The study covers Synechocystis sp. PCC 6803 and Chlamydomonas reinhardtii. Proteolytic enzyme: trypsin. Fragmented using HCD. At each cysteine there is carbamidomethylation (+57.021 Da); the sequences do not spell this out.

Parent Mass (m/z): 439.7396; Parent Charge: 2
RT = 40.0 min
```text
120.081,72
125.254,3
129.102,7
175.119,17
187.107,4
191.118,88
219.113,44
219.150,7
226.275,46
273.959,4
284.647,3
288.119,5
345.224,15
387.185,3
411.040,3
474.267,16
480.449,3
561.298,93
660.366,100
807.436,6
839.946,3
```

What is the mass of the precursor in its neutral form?
It is 877.465 Da, since (m/z − 1.00728) × 2 gives that value.

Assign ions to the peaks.
175.119 = y1; 345.224 = y3; 474.267 = y4; 561.298 = y5; 660.366 = y6; 807.436 = y7; 219.113 = b2; 191.118 = a2; 187.107 = int VS; 288.119 = int SEA; 387.185 = int VSEA; 120.081 = F immonium

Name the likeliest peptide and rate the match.
AFVSEAVR [near certain, 99%]